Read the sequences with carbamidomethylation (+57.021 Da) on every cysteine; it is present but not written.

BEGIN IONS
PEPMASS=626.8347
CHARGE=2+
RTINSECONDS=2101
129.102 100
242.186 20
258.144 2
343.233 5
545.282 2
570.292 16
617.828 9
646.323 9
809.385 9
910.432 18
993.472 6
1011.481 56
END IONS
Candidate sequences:
  IKTTYTQQNR (confident, 99%)
PTMs: none; Elemental formula: C53H89N17O18; Theoretical neutral mass: 1251.6571 Da; Intensity explained: 59%; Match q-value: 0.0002; Taxon: Pseudomonas putida
Peak labels: 1011.481 = y8, 242.186 = b2, 910.432 = y7, 570.292 = y9++, 809.385 = y6, 646.323 = y5, 617.828 = precursor-H2O++, 993.472 = y8-H2O, 343.233 = b3, 545.282 = y4

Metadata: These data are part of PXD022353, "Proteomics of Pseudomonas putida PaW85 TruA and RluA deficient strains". The sample was sourced from Pseudomonas putida KT2440. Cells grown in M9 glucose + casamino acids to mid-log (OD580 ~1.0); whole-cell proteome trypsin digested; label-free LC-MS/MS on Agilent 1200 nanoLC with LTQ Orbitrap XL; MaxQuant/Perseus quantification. Sample details: strain: PaW85 (KT2440 isogenic); material: whole cells; genotype: rluA deletion; medium: M9 glucose + casamino acids; time: mid-log phase. The digest was prepared with trypsin. MS/MS acquired on LTQ Orbitrap XL.